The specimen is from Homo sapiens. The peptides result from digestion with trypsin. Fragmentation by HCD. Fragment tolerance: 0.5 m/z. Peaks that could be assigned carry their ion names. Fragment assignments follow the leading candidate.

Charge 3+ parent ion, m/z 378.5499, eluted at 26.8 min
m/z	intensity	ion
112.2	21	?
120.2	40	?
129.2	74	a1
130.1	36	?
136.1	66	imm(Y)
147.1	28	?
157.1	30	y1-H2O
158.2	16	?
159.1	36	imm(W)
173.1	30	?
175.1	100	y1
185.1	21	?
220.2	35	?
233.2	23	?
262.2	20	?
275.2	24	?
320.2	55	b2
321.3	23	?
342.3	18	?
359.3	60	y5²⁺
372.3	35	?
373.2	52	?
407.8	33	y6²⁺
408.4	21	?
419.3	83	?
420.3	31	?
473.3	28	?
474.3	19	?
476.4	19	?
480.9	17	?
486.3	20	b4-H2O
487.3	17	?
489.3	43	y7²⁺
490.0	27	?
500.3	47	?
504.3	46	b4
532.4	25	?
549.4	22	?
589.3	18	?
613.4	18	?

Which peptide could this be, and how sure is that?
RYPSLWRR
Posterior probability: 0.99
Other candidates: none in contention

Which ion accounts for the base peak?
m/z 175.1 = y1; the last residue (R), charge 1+.

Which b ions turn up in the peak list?
b2 and b4.

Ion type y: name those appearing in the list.
y1, y5, y6 and y7.

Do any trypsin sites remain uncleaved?
2 (after R1 and R7).